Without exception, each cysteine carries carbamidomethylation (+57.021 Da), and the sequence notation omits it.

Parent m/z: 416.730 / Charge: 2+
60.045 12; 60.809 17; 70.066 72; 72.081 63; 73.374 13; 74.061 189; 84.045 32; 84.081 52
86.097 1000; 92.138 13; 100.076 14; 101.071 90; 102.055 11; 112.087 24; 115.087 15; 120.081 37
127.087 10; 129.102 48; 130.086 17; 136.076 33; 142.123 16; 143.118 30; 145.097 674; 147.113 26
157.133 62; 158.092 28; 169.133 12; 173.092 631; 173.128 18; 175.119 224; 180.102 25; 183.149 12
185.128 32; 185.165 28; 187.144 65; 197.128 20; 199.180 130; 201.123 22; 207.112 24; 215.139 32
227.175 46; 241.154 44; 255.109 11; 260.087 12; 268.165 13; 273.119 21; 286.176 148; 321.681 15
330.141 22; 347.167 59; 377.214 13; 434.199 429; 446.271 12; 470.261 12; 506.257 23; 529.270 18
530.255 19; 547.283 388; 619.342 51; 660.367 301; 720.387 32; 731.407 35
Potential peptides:
#1 TALLSGDR [near certain]
Formula: C34H61N11O13
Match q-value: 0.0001
Protein: Corrinoid/iron-sulfur protein large subunit (acsC, F4LVQ0)
Species: Tepidanaerobacter acetatoxydans
Measured neutral mass: 831.445 Da
Assignments: 60.045 [immonium S]; 74.061 [a1]; 86.097 [immonium L/I]; 112.087 [immonium R-NH3]; 145.097 [a2]; 157.133 [internal AL-CO]; 158.092 [y1-NH3]; 173.092 [b2]; 173.128 [internal LS-CO]; 175.119 [y1]; 185.128 [internal AL]; 199.180 [internal LL-CO]; 201.123 [internal LS]; 227.175 [internal LL]; 260.087 [internal SGD]; 268.165 [b3-H2O]; 273.119 [y2-NH3]; 286.176 [b3]; 321.681 [y6-H2O++]; 330.141 [y3-NH3]; 347.167 [y3]; 434.199 [y4]; 529.270 [y5-H2O]; 530.255 [y5-NH3]; 547.283 [y5]; 660.367 [y6]; 731.407 [y7]

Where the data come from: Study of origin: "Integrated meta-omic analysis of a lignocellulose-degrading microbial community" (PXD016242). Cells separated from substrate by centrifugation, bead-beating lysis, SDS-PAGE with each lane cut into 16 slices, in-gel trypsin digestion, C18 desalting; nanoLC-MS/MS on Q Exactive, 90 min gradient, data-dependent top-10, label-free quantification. Conditions of this sample: organism: SEM1b microbial consortium (Ruminiclostridium thermocellum, Coprothermobacter proteolyticus, Methanothermobacter thermautotrophicus and others); material: cells from culture; medium: spruce cellulose medium; time: 23 h. Peptides were produced with trypsin as the protease. Acquired on Q Exactive with HCD.